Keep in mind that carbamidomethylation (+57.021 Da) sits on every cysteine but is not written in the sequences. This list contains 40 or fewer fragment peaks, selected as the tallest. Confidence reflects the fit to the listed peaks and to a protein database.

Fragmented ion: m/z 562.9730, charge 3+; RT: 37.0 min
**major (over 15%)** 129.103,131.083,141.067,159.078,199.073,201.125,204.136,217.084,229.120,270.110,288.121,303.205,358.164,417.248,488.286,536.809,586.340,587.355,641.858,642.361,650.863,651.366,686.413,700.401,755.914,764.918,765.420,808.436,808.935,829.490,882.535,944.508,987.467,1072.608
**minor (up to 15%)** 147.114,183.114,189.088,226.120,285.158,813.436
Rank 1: ASEVEVKN[+0.9840]EIVANVGK
Confidence: 99%
Could also be: -
Mods: deamidation on N8; Theoretical neutral mass: 1685.8836 Da; Error: +8.0 ppm; Share of listed intensity explained: 93%; Bond coverage: 15 of 15; Protein: Leucine-rich repeat flightless-interacting protein 1 (LRRFIP1, Q32MZ4); Residues: 299-314; Protein's organism: Homo sapiens; Neutral mass: 1685.897 Da; Residues whose order the peaks leave open: none
Explained peaks: 147.114 [y1], 204.136 [y2], 303.205 [y3], 417.248 [y4], 488.286 [y5], 587.355 [y6], 829.490 [y8], 944.508 [y9], 1072.608 [y10], 536.809 [y10++], 586.340 [y11++], 650.863 [y12++], 700.401 [y13++], 764.918 [y14++], 808.436 [y15++], 159.078 [b2], 288.121 [b3], 987.467 [b9], 129.103 [y1-H2O], 641.858 [y12-H2O++], 755.914 [y14-H2O++], 141.067 [b2-H2O], 270.110 [b3-H2O], 131.083 [a2], 189.088 [internal-SE-CO], 199.073 [internal-SE-H2O], 201.125 [internal-EV-CO], 217.084 [internal-SE], 229.120 [internal-EV], 285.158 [internal-VAN], 358.164 [internal-EVE], 642.361 [y12-H2O++ iso1], 651.366 [y12++ iso1], 765.420 [y14++ iso1], 808.935 [y15++ iso1]

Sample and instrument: Organism of origin: Homo sapiens. Protease used: trypsin. MS/MS fragmentation: HCD.